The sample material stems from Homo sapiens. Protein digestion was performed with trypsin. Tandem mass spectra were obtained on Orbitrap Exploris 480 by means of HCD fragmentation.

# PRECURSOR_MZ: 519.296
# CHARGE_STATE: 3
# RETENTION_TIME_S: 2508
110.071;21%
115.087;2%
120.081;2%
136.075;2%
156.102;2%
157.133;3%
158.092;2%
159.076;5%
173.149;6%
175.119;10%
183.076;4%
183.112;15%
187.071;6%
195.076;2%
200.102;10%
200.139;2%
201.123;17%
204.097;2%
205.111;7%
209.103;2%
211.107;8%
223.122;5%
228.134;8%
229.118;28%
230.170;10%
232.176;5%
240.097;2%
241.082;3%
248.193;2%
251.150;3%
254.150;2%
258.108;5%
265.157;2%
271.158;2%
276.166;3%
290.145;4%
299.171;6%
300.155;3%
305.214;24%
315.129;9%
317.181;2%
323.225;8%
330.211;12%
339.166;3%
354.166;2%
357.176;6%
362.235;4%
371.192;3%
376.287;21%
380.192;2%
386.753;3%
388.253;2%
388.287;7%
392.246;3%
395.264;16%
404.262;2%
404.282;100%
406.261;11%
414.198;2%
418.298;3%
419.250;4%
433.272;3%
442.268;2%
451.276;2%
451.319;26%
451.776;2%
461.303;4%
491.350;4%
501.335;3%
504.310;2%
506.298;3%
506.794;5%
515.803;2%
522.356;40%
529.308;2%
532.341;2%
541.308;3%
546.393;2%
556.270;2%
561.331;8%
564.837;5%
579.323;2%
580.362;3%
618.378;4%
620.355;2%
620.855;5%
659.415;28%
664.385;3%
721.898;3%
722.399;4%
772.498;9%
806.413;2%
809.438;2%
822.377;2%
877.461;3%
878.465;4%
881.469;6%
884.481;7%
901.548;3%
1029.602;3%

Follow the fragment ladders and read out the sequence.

The precursor appears at m/z 519.296 with charge 3+; its neutral mass is 1554.866 Da.

y ladder, starting at 19.018 for water plus a proton, read from the C-terminus:
y1 451.319: +432.301 = K(+304.21)
y2 522.356: +71.037 = A
y3 659.415: +137.059 = H
y4 772.498: +113.083 = L/I
y5 901.548: +129.050 = E
y6 1029.602: +128.054 = Q
Whole peptide (MH+) minus the last y ion: 526.27 = residues left unassigned

Beginning at a proton (1.007), read the b ions from the N-terminus:
b2 229.118: +228.111 = a gap consistent with D + L/I, or E + V, or M + P
b3 300.155: +71.037 = A

The complement of y 1029.602 lies 227.12 from b 300.155: a gap consistent with A + R, or L/I + N, or Q + V

These steps get as far as <gap 228.111>A<gap 227.12>QELHAK[+304.2071], leaving the gaps open. Each L may be isoleucine.

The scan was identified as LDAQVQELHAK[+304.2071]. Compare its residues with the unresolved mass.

228.111: LD, 228.111 by calculation
227.12: QV, 227.127 by calculation
The peptide's calculated mass is 1554.869 Da.

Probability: 99%
Ion assignments: 451.319 y1 | 522.356 y2 | 659.415 y3 | 330.211 y3²⁺ | 772.498 y4 | 386.753 y4²⁺ | 901.548 y5 | 451.276 y5²⁺ | 1029.602 y6 | 564.837 y7²⁺ | 664.385 y9²⁺ | 721.898 y10²⁺ | 229.118 b2 | 300.155 b3 | 442.268 y5-H2O²⁺ | 506.298 y6-H2O²⁺ | 506.794 y6-NH3²⁺ | 620.355 y8-NH3²⁺ | 211.107 b2-H2O | 201.123 a2 | 299.171 int(AQV) | 315.129 int(DAQ) | 339.166 int(VQE-H2O) | 357.176 int(VQE) | 371.192 int(QEL) | 380.192 int(ELH) | 414.198 int(DAQV) | 110.071 Imm-H | 305.214 tag ion | 451.776 y5²⁺ isotope | 722.399 y10²⁺ isotope